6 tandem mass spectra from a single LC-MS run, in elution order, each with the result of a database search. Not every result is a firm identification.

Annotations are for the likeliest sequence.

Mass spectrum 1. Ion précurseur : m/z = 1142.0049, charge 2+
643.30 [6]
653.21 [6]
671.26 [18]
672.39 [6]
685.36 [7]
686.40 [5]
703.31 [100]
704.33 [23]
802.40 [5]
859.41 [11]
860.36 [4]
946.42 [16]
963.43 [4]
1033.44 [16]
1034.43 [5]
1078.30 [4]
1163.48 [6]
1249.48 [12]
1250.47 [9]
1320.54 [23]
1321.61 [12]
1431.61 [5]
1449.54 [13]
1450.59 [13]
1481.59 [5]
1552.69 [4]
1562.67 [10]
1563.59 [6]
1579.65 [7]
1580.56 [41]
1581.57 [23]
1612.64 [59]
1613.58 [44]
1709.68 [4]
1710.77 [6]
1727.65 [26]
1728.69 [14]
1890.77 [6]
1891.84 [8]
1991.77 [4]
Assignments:
703.31,y7
802.40,y8 +V
859.41,y9 +G
946.42,y10 +S
1033.44,y11 +S
1249.48,y13 +ES
1320.54,y14 +A
1449.54,y15 +E
1612.64,y16 +Y
1727.65,y17 +N(deam)
1890.77,y18 +Y
1991.77,y19 +T
671.26,b5
963.43,b7 +YE
1034.43,b8 +A
1163.48,b9 +E
1481.59,b13
1580.56,b14 +V
685.36,y7-H2O
1431.61,y15-H2O
1709.68,y17-H2O
1710.77,y17-NH3
653.21,b5-H2O
1562.67,b14-H2O
643.30,a5
1552.69,a14
672.39,b5 isotope
704.33,y7 isotope
860.36,y9 isotope
1321.61,y14 isotope
1450.59,y15 isotope
1581.57,b14 isotope
1613.58,y16 isotope
1728.69,y17 isotope
1891.84,y18 isotope
Shortlist: {"KYTYN(deam)YEAESSSGVPGTADSR": 0.98}

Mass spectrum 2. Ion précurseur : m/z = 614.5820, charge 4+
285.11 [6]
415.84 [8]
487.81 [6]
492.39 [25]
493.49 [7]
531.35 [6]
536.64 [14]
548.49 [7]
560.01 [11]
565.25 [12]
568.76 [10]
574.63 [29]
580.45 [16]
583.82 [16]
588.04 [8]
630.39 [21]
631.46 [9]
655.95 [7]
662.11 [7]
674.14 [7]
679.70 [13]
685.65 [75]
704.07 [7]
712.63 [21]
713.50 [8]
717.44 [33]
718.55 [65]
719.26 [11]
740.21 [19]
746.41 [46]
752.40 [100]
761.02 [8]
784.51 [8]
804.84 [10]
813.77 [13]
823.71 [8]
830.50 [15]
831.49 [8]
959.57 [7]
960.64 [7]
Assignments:
630.39,y6
717.44,y7 +S
830.50,y8 +L
415.84,y8++
959.57,y9 +E
823.71,y15++
685.65,y19+++
718.55,y20+++ +V
752.40,y21+++ +T
813.77,b15++
580.45,b16+++ +L
285.11,b3-H2O
631.46,y6 isotope
831.49,y8 isotope
Shortlist: {"SNTVASLHTEKNTLELSN(deam)GVIVK": 0.90}

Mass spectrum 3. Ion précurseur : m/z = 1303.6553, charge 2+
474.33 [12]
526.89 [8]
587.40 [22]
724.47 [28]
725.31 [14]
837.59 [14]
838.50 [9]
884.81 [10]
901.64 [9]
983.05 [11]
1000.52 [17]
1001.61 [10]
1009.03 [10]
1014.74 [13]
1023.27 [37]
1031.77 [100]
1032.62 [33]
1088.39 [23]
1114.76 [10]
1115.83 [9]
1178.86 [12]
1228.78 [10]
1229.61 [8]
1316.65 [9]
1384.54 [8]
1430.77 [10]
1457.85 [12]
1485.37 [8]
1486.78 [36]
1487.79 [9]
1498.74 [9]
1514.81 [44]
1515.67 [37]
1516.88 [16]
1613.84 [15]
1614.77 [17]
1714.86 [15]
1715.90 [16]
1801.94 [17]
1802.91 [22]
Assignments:
474.33,y4
587.40,y5 +L
724.47,y6 +H
837.59,y7 +L
1000.52,y8 +Y
1228.78,y10 +NN
1457.85,y12 +NS(fo)
1514.81,y13 +G
1613.84,y14 +V
1714.86,y15 +T
1801.94,y16 +S
901.64,y16++
983.05,y17++ +Y
1031.77,y18++ +P
1088.39,y19++ +L
1178.86,y21-H2O++
1114.76,y9 or y20-H2O++
725.31,y6 isotope
838.50,y7 isotope
1001.61,y8 isotope
1229.61,y10 isotope
1515.67,y13 isotope
1614.77,y14 isotope
1715.90,y15 isotope
1802.91,y16 isotope
Shortlist: {"TMQALPYSTVGNS(fo)NNYLHLSVLR": 0.85}

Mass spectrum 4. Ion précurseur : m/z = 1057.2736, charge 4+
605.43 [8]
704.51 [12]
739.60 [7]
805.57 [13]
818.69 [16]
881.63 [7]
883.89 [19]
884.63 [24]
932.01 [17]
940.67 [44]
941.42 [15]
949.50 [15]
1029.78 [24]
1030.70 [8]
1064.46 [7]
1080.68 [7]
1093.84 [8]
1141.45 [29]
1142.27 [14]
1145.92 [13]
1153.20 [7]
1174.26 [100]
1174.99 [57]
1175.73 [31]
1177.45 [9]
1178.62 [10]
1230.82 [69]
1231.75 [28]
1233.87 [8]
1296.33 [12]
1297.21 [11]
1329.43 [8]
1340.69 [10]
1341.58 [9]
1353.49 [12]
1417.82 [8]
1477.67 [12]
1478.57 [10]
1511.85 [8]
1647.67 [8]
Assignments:
949.50,y7
1064.46,y8 +D
1177.45,y9 +L
1340.69,y10 +Y
1477.67,y11 +H
739.60,y11++
1647.67,y13 +AV
1145.92,y19++
1174.26,y20++ +G
1230.82,y21++ +I
1296.33,y22++ +M
1353.49,y23++ +N(deam)
1417.82,y24++ +Q
1141.45,y30+++
1174.99,y31+++ +T
605.43,b5
704.51,b6 +V
805.57,b7 +T
818.69,b15++
883.89,b16++ +M
940.67,b17++ +I
1233.87,b23++
884.63,b8-H2O
1178.62,a11
1029.78,y17++ or b10-NH3
1341.58,y10 isotope
1478.57,y11 isotope
Shortlist: {"LKHLIVTPSGC(cam)GEQN(deam)MIGMTPTVIAVHYLDETEQWEK": 0.65, "LKHLIVTPSGC(cam)GEQ(deam)NMIGMTPTVIAVHYLDETEQWEK": 0.25}
The doubt is over which residue is modified.

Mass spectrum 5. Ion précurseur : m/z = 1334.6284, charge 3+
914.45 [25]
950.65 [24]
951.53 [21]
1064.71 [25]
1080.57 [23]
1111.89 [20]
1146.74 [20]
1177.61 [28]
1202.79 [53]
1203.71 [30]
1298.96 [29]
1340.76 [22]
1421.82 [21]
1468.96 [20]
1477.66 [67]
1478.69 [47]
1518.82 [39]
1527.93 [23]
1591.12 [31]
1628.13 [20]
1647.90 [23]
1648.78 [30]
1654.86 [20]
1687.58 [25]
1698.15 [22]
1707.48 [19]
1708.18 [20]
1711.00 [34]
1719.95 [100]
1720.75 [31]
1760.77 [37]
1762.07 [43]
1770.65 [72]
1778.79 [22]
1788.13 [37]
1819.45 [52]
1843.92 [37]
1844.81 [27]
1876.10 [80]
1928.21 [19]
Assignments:
1064.71,y8
1177.61,y9 +L
1340.76,y10 +Y
1477.66,y11 +H
1647.90,y13 +AV
1760.77,y14 +I
1518.82,y26++
1146.74,y30+++
1819.45,y32++ +VT
1876.10,y33++ +I
1654.86,b15
1591.12,b29++
1770.65,b32++ +TEQ
1928.21,b34++ +WE
1478.69,y11 isotope
Shortlist: {"HLIVTPSGC(cam)GEQN(deam)M(ox)IGMTPTVIAVHYLDETEQWEK selected as M+1": 0.35, "HLIVTPSGC(cam)GEQN(deam)M(ox)IGMTPTVIAVHYLDETEQ(deam)WEK": 0.20, "HLIVTPSGC(cam)GEQN(deam)MIGM(ox)TPTVIAVHYLDETEQ(deam)WEK": 0.15, "HLIVTPSGC(cam)GEQ(deam)NM(ox)IGMTPTVIAVHYLDETEQ(deam)WEK": 0.10}

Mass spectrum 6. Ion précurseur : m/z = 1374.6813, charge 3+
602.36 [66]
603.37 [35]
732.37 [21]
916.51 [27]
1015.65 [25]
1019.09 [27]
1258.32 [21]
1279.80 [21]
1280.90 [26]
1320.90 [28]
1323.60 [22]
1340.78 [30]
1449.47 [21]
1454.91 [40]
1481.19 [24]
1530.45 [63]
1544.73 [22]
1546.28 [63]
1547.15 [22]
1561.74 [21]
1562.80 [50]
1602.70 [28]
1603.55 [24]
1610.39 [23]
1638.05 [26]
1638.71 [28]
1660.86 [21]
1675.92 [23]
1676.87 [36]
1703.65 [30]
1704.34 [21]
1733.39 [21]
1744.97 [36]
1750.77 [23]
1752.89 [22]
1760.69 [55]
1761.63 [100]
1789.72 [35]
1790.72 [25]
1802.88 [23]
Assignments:
602.36,y6
916.51,y9 +NSL
1015.65,y10 +V
1561.74,y14
1789.72,y16 +DI
1280.90,y23++
1546.28,y28++
1602.70,y29++ +L
1638.71,y30++ +A
1761.63,y32++ +DM
1562.80,b14
1675.92,b15 +I
1660.86,b29++
1760.69,b31++ +SL
1744.97,b16-H2O
1481.19,b26-H2O++
1544.73,b14-H2O or y14-NH3
1704.34,b30++ or y31++
603.37,y6 isotope
1790.72,y16 isotope
Shortlist: {"N(deam)NNEKDMALTAFVLISLQ(deam)EAKDIC(cam)EEQVNSLPGSITK": 0.15, "NN(deam)NEKDMALTAFVLISLQEAKDIC(cam)EEQ(deam)VNSLPGSITK": 0.15, "NNN(deam)EKDMALTAFVLISLQEAKDIC(cam)EEQ(deam)VNSLPGSITK": 0.15, "NN(deam)NEKDMALTAFVLISLQ(deam)EAKDIC(cam)EEQVNSLPGSITK": 0.15}
The doubt is over which residue is modified.

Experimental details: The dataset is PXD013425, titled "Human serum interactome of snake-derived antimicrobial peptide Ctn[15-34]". In terms of species, the sample is from Homo sapiens. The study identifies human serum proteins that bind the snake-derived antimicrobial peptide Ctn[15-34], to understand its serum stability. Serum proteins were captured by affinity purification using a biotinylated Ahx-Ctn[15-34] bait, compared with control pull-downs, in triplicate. Proteins were digested with trypsin. Fragmentation by CID; spectra measured on LTQ Orbitrap Velos. Fragment m/z values are accurate only to about 0.5.